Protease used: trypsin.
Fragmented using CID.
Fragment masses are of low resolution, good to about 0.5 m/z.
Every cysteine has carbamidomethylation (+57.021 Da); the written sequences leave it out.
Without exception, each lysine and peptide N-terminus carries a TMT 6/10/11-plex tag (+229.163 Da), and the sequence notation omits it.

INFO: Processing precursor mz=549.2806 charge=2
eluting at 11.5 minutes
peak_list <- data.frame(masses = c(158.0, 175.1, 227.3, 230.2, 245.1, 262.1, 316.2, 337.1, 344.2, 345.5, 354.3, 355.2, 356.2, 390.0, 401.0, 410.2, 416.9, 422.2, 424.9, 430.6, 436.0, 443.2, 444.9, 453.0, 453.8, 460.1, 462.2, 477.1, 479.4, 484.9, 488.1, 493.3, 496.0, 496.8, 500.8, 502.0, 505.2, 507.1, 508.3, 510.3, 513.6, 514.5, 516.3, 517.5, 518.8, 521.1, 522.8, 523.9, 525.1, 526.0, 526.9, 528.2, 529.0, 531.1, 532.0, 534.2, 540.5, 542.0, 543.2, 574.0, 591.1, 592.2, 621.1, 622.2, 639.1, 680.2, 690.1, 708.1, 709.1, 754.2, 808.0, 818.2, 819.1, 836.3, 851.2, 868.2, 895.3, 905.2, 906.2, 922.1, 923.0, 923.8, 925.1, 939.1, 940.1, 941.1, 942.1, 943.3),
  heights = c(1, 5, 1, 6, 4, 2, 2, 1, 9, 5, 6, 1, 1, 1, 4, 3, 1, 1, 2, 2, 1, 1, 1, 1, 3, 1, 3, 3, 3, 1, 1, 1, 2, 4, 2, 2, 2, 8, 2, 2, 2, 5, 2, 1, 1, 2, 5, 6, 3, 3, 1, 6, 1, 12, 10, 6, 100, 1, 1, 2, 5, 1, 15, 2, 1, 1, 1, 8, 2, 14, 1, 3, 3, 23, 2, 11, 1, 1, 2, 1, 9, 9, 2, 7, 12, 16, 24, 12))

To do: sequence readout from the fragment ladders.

The precursor has m/z 549.2806 and charge 2+, which gives a neutral mass of 1096.547 Da.

The y ladder begins at 19.018 (water plus a proton) and is read from the C-terminus:
y1 175.1: +156.1 = R
y(n) 477.1: +302.0 = a gap, not read here
y(n) 591.1: +114.0 = N
y(n) 754.2: +163.1 = Y
Between the last y ion and the whole peptide (MH+): 343.4 = N with the terminal +229.16

b ladder, starting at 1.007 for a proton, read from the N-terminus:
b1 344.2: +343.2 = N with the terminal +229.16
b2 507.1: +162.9 = Y
b3 621.1: +114.0 = N
b4 708.1: +87.0 = S
b5 836.3: +128.2 = Q
Subtract the last b ion from the whole peptide (MH+, less water): 243.2 = maybe D + Q, or E + N, or G + W, or R + S; order not shown

Given the precursor mass, the b ion at 836.3 and the y ion at 175.1 break bonds that are 87.2 apart: S

The sequence assigned to this spectrum is NYNSQSR, and its computed mass is 1096.546 Da.

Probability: 99%
Annotated peaks: 175.1 [y1], 477.1 [y4], 591.1 [y5], 754.2 [y6], 344.2 [b1], 507.1 [b2], 621.1 [b3], 708.1 [b4], 836.3 [b5], 245.1 [y2-NH3], 818.2 [b5-H2O], 819.1 [b5-NH3], 316.2 [a1], 540.5 [prec-H2O²⁺], 508.3 [b2 M+1], 592.2 [y5 M+1], 622.2 [b3 M+1], 709.1 [b4 M+1]